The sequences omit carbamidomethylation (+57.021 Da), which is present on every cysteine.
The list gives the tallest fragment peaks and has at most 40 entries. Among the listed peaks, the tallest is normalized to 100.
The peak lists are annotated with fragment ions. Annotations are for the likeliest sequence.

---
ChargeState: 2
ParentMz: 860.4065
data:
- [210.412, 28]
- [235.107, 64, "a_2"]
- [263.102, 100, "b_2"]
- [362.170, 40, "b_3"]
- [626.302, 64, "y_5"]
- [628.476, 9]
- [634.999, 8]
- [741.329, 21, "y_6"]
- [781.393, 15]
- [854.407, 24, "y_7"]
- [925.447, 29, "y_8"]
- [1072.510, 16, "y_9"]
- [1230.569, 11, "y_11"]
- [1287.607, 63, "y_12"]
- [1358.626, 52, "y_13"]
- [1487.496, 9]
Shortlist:
#1 DFVAGGTFAIDGHQER (confident, 99%)
PTMs: none
Molecular formula: C75H110N22O25
Calculated mass: 1718.8012 Da
Mass error: -1.6 ppm
Matched intensity: 88%
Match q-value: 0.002
Observed mass: 1718.798 Da
Cleavage: one end was not made by the enzyme
Order taken from the database: D1-F2, G6-T7, G12-R16

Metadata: The study covers Synechococcus sp. and Picosynechococcus sp. PCC 7002. Conditions of this sample: strain: PCC 7002; material: cells; medium: A+ medium, 37 °C, continuous light; treatment: biotin-phenol 2.5 mM 30 min then H2O2 10 mM 1 min (APEX2 labelling); extract: streptavidin enrichment of biotinylated proteins, on-bead trypsin digest. The peptides come from proteins digested with trypsin. The instrument used was Q Exactive HF-X. The peak lists were processed by MaxQuant, which moves fragments of known charge to their 1+ m/z.